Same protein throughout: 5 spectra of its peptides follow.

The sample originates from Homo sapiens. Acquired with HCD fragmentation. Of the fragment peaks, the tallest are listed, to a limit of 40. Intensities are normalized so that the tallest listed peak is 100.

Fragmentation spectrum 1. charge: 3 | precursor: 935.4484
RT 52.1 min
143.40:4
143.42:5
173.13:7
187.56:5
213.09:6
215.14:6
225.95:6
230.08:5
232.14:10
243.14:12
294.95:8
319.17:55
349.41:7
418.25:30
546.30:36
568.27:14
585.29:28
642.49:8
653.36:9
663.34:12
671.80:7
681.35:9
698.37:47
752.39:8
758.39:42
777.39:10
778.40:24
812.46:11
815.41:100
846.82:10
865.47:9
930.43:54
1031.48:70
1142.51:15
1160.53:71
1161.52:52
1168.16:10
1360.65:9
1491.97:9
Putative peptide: LELDNIIASSDSGESIETDGPDQVSGR (0.99)
Peaks accounted for:
* 215.14 = a2
* 230.08 = internal-DN
* 232.14 = y2
* 243.14 = b2
* 319.17 = y3
* 418.25 = y4
* 546.30 = y5
* 568.27 = b5-NH3
* 585.29 = b5
* 681.35 = b6-NH3
* 698.37 = b6
* 758.39 = y7
* 815.41 = y8
* 865.47 = b8-NH3
* 930.43 = y9
* 1031.48 = y10
* 1142.51 = y11-H2O
* 1160.53 = y11
* 1360.65 = y13

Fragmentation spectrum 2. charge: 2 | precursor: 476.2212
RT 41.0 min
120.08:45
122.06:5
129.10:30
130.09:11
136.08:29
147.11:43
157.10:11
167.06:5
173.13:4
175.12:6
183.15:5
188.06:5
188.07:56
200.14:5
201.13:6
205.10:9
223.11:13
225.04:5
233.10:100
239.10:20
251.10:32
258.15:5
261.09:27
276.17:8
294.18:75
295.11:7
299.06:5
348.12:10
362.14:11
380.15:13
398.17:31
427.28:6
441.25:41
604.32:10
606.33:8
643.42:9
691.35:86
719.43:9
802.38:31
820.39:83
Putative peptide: MESYFFK (0.99)
Peaks accounted for:
* 120.08 = imm. F
* 129.10 = y1-H2O
* 130.09 = y1-NH3
* 136.08 = imm. Y
* 147.11 = y1
* 223.11 = internal-SY-CO
* 233.10 = a2
* 251.10 = internal-SY
* 261.09 = b2
* 276.17 = y2-H2O
* 294.18 = y2
* 348.12 = b3
* 362.14 = internal-ESY-H2O
* 380.15 = internal-ESY
* 398.17 = internal-SYF
* 441.25 = y3
* 604.32 = y4
* 691.35 = y5
* 802.38 = y6-H2O
* 820.39 = y6

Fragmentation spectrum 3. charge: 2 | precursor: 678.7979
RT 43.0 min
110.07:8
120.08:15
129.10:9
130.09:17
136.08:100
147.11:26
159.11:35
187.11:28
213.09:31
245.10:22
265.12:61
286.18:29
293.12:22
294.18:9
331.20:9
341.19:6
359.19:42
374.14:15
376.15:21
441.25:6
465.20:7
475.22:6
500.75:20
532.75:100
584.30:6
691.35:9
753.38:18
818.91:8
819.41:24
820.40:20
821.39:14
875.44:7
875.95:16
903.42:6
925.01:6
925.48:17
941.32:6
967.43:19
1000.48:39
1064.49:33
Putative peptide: YEPM(ox)ESYFFK (0.99)
Peaks accounted for:
* 120.08 = imm. F
* 129.10 = y1-H2O
* 130.09 = y1-NH3
* 136.08 = imm. Y
* 147.11 = y1
* 245.10 = internal-PM(ox)
* 265.12 = a2
* 293.12 = b2
* 294.18 = y2
* 374.14 = internal-EPM(ox)
* 441.25 = y3
* 475.22 = y7-H2O++
* 500.75 = y8-CH4SO++
* 532.75 = y8++
* 691.35 = y5
* 820.40 = y6
* 967.43 = y7
* 1000.48 = y8-CH4SO
* 1064.49 = y8

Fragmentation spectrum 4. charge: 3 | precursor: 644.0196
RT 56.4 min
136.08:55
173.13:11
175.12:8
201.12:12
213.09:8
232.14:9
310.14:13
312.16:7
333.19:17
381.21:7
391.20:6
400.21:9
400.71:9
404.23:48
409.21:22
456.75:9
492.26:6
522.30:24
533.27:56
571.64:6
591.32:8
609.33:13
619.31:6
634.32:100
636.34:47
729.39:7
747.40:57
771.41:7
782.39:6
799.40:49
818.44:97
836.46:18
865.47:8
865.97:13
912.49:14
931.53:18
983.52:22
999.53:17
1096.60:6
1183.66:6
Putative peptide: LSPPDVINYLALTEATGR (0.99)
Peaks accounted for:
* 136.08 = imm. Y
* 173.13 = a2
* 175.12 = y1
* 201.12 = b2
* 213.09 = internal-PD
* 232.14 = y2
* 310.14 = internal-PPD
* 312.16 = internal-PDV
* 333.19 = y3
* 391.20 = internal-INY
* 404.23 = y4
* 409.21 = internal-PPDV
* 522.30 = internal-PPDVI
* 533.27 = y5
* 591.32 = b6-H2O
* 609.33 = b6
* 634.32 = y6
* 636.34 = internal-PPDVIN
* 729.39 = y7-H2O
* 747.40 = y7
* 818.44 = y8
* 836.46 = b8
* 865.47 = y16++
* 865.97 = y16++ iso1
* 931.53 = y9
* 999.53 = b9

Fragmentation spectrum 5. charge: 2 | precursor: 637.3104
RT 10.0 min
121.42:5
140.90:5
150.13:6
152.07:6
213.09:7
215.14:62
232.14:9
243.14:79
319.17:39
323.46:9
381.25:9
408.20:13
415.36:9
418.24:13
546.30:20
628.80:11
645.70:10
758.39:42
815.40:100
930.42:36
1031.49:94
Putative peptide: IETDGPDQVSGR (0.99)
Peaks accounted for:
* 213.09 = internal-PD
* 215.14 = a2
* 232.14 = y2
* 243.14 = b2
* 319.17 = y3
* 408.20 = y8++
* 418.24 = y4
* 546.30 = y5
* 628.80 = p-NH3++
* 758.39 = y7
* 815.40 = y8
* 930.42 = y9
* 1031.49 = y10

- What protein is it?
  Pleckstrin homology domain-containing family S member 1 (PLEKHS1, Q5SXH7).

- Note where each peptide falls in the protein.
  LELDNIIASSDSGESIETDGPDQVSGR (217-243), IETDGPDQVSGR (232-243), YEPMESYFFK (248-257), MESYFFK (251-257), LSPPDVINYLALTEATGR (325-342).

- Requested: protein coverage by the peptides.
  55/465 residues (12%).